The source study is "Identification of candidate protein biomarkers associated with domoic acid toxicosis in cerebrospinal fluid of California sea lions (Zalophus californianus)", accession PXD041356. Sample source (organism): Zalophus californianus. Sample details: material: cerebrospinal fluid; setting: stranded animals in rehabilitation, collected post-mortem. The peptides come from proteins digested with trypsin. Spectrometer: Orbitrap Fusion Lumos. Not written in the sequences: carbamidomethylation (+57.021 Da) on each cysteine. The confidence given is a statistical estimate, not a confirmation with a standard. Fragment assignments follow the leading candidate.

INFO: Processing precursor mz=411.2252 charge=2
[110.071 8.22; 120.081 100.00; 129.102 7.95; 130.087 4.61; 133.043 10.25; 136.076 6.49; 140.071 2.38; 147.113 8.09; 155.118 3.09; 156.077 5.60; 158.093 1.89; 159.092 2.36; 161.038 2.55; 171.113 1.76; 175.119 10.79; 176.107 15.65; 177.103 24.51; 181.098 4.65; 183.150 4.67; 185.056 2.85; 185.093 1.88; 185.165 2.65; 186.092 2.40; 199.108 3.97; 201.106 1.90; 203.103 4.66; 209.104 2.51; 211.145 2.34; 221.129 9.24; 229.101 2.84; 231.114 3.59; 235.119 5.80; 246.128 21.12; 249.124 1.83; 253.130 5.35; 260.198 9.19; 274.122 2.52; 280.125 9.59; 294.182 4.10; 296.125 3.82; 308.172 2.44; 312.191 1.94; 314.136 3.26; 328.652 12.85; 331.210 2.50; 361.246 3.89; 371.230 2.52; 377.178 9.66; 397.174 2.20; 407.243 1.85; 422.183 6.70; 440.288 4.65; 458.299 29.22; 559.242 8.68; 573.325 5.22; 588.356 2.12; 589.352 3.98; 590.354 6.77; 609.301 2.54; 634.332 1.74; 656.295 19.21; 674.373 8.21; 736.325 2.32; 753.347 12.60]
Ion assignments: 120.081: Imm-F | 129.102: y1-H2O | 130.087: y1-NH3 | 147.113: y1 | 221.129: a2 | 231.114: b2-H2O | 249.124: b2 | 260.198: y2 | 294.182: int(PTL-H2O) | 296.125: int(TDP-H2O) | 312.191: int(PTL) | 314.136: int(TDP) | 361.246: y3 | 440.288: y4-H2O | 458.299: y4 | 573.325: y5 | 674.373: y6
Best hit: FTDPTLK
Confidence: 99%
Mods: none | Calculated mass: 820.4331 Da | Backbone bonds with an ion: 6 of 6 | Taxon: Zalophus californianus